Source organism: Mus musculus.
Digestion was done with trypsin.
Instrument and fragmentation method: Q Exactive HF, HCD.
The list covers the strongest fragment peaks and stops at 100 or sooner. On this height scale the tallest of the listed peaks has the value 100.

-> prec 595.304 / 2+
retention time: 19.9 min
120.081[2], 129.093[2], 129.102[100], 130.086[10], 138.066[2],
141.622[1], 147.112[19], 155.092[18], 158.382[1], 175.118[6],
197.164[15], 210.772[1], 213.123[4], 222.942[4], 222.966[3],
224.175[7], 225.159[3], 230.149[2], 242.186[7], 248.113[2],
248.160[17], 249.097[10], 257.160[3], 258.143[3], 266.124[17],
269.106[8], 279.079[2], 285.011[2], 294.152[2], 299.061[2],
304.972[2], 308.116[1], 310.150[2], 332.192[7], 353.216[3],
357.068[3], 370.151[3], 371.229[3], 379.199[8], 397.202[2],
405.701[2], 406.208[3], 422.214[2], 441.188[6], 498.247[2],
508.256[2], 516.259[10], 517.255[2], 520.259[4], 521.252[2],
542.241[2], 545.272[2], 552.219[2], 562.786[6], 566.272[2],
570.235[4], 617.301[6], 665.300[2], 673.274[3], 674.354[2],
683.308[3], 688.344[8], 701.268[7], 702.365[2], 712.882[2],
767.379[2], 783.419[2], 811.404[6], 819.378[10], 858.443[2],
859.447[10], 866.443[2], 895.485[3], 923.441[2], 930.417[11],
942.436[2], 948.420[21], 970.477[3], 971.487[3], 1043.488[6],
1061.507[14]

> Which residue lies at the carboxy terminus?
Lysine (K)

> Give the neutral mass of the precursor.
The value is 1188.593 Da, the product of (m/z − 1.00728) and 2.

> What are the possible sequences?
KLEMATHMTK (confidence 99%)

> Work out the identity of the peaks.
y1 147.112, y2 248.160, y3 379.199, y4 516.259, y5 617.301, y6 688.344, y7 819.378, y8 948.420, y9 1061.507, b2 242.186, b3 371.229, b6 674.354, b7 811.404, b7(2+) 406.208, b8 942.436, b9 1043.488, y1-18 129.102, y1-17 130.086, y2-18 230.149, y4-18 498.247, y8-18 930.417, b2-18 224.175, b2-17 225.159, b3-18 353.216, b7-18(2+) 397.202, a7 783.419, internal-ATH 310.150, internal-THM 370.151, internal-MATH 441.188